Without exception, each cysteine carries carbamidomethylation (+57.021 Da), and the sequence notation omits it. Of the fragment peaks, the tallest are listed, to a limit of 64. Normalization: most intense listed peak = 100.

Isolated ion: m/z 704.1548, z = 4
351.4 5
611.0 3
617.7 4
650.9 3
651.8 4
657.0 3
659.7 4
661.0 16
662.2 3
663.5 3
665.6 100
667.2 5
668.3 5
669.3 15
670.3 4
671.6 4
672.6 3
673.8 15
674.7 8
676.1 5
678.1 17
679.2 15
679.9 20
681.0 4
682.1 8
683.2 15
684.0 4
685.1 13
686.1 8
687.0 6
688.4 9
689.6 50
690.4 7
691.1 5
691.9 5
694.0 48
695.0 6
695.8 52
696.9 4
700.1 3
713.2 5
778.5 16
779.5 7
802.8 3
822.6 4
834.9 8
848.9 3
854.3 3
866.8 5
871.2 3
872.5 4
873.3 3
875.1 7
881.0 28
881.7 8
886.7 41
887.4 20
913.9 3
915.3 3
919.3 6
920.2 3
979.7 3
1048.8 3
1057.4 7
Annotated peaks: 778.5 -> y8; 886.7 -> y26+++; 695.8 -> b13++
Best match: RPPPPRPVAPPARPAPPQRPPPPSGAR, probability 90%
PTMs: none | Chemical formula: C127H205N43O30 | Calculated monoisotopic mass: 2812.5838 Da | Backbone bonds with an ion: 3 of 26 | Source protein: Synaptojanin-1 (Synj1, Q8CHC4) | Protein's organism: Mus musculus | Neutral mass: 2812.590 Da | Order taken from the database: P2-R13, P14-R19, P20-R27

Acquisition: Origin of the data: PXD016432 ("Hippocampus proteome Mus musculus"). Source species: Mus musculus. Digestion of the proteins employed trypsin. Tandem mass spectra were obtained on Orbitrap Fusion ETD by means of CID fragmentation. MS2 resolution: low (0.5 m/z tolerance).